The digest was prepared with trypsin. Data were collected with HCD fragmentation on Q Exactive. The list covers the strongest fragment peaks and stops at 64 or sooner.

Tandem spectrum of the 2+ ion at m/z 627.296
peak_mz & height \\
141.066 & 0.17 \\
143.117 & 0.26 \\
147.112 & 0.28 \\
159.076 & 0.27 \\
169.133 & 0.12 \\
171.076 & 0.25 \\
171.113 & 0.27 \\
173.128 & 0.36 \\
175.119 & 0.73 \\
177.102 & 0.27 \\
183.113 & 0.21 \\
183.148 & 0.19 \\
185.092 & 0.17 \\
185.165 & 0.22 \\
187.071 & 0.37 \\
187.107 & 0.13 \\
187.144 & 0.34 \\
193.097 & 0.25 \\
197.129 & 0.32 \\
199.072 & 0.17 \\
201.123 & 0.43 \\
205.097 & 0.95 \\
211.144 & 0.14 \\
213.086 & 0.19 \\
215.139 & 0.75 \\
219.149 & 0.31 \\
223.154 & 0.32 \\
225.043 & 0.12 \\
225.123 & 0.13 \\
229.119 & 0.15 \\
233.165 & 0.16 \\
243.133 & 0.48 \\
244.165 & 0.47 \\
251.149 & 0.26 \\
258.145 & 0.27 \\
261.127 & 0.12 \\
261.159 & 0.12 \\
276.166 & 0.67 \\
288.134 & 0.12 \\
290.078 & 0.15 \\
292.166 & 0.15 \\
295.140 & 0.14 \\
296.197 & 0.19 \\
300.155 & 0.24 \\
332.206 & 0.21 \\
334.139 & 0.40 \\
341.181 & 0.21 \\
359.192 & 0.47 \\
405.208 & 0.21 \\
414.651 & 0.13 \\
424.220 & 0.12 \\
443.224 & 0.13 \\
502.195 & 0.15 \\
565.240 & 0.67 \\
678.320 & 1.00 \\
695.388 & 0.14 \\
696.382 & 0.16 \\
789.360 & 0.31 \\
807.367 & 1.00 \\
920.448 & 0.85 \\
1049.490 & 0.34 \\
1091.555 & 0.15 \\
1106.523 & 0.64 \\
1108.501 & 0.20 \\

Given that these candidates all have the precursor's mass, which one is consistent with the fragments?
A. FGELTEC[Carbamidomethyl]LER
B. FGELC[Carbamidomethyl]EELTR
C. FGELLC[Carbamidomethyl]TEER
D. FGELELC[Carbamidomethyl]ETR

D, peptide FGELELC[Carbamidomethyl]ETR. b and y ions matched in the spectrum: 7 for A, 8 for B, 7 for C and 11 for D.

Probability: 99%
Assigned peaks:
m/z 175.119: y1
m/z 276.166: y2
m/z 405.208: y3
m/z 565.240: y4
m/z 678.320: y5
m/z 807.367: y6
m/z 920.448: y7
m/z 1049.490: y8
m/z 1106.523: y9
m/z 205.097: b2
m/z 334.139: b3
m/z 789.360: y6-18
m/z 177.102: a2
m/z 159.076: internal-GE-28
m/z 187.071: internal-GE
m/z 215.139: internal-EL-28
m/z 225.123: internal-EL-18
m/z 243.133: internal-EL
m/z 290.078: internal-C[Carbamidomethyl]E
m/z 300.155: internal-GEL